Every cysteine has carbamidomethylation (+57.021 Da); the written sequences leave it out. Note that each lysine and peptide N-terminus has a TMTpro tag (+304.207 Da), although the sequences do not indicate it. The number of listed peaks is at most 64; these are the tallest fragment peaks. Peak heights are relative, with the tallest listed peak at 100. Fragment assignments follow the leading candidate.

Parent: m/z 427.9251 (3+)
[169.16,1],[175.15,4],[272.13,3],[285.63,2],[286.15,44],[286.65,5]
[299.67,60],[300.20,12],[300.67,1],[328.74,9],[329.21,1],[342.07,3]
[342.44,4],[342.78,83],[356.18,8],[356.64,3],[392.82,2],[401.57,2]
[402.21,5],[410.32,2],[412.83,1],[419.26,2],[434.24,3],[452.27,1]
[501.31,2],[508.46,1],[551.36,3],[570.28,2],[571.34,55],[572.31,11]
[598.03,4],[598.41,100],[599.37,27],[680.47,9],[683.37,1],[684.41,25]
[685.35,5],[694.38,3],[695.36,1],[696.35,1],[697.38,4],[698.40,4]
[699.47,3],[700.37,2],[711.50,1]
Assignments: {"175.15": "y1 +R", "402.21": "y3 +QV", "501.31": "y4 +V", "598.41": "y5 +P", "299.67": "y5^2", "711.50": "y6 +I", "356.18": "y6^2", "434.24": "b1 +E", "571.34": "b2 +H", "286.15": "b2^2", "684.41": "b3 +I", "342.78": "b3^2", "572.31": "b2 iso1", "599.37": "y5 iso1", "685.35": "b3 iso1"}
Best hit: EHIPVQVR (prob. 0.99)
Modifications: only the fixed ones; Elemental formula: C51[13C]7H97N15[15N]2O15; Calculated monoisotopic mass: 1280.7526 Da; Bond coverage: 6 of 7; Source protein: Peptidase S8/S53 domain-containing protein (KY5_5080, A0A291QEW0); Species: Streptomyces formicae; Neutral mass: 1280.753 Da; Residues the ladder does not order: Q6-V7

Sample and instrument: Sampled organism(s): Streptomyces formicae. Recorded for this sample: material: whole-cell biomass; medium: SFM agar; time: 5 days growth. The protein sample was treated with trypsin for digestion. Spectra were recorded on Orbitrap Eclipse using CID fragmentation. Fragment tolerance: 0.5 m/z.